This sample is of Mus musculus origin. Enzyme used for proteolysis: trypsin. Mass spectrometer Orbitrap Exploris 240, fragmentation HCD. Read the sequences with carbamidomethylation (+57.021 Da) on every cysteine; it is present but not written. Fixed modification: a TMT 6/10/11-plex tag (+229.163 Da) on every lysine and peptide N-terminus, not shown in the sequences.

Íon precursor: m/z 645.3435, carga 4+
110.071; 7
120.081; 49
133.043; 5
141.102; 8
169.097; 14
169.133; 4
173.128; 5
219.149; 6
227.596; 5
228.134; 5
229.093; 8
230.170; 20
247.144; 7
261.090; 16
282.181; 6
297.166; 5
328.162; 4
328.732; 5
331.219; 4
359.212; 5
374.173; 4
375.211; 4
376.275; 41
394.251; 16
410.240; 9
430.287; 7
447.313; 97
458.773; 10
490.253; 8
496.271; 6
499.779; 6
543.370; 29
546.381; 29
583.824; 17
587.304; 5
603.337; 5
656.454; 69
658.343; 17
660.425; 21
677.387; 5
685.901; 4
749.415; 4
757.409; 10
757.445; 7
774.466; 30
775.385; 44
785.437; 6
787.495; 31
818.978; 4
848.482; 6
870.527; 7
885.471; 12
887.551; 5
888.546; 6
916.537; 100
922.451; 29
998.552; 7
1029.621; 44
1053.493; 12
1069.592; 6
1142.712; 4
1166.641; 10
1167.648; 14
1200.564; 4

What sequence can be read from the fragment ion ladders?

Charge 4+ and m/z 645.3435 put the neutral mass of the precursor at 2577.345 Da.

y series, read from the C-terminus, beginning at water plus a proton (19.018):
y 587.304: +568.286 = a stretch of undetermined residues
y 658.343: +71.039 = A
y 757.409: +99.066 = V
y 885.471: +128.062 = Q
y 998.552: +113.081 = L/I
y 1069.592: +71.040 = A
y 1166.641: +97.049 = P
Subtract the last y ion from the whole peptide (MH+): 1411.71 = a stretch of undetermined residues

b series from the N-terminal end, starting value H+ (1.007):
b1 359.212: +358.205 = E with the terminal +229.16
b2 490.253: +131.041 = M
b3 603.337: +113.084 = L/I
b5 775.385: +172.048 = a gap (could be D + G, in either order)
b6 922.451: +147.066 = F
b7 1053.493: +131.042 = M
b8 1200.564: +147.071 = F

b 1200.564 plus y 1166.641 differs from the neutral mass plus two protons by 212.15 = a gap (could be L/I + V, in either order)

Sequence with mass gaps: EML(172.048 Da)FMF(212.15 Da)PALQVA(568.286 Da). L is written for L/I.

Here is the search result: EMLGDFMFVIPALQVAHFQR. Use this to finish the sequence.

GD accounts for the 172.048 gap (calc. 172.048).
VI accounts for the 212.15 gap (calc. 212.152).
HFQR accounts for the 568.286 gap (calc. 568.287).
The peptide's calculated mass is 2577.344 Da.

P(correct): 99%
Assigned peaks: {"110.07": "imm(H)", "120.08": "imm(F)", "230.17": "whole tag", "282.18": "internal-IPA", "331.22": "a1", "359.21": "b1", "410.24": "internal-PALQ", "490.25": "b2", "499.78": "y8++", "583.82": "y10++", "587.30": "y4", "603.34": "b3", "658.34": "y5", "757.41": "y6", "775.39": "b5", "885.47": "y7", "922.45": "b6", "998.55": "y8", "1053.49": "b7", "1069.59": "y9", "1166.64": "y10", "1167.65": "y10 isotope", "1200.56": "b8"}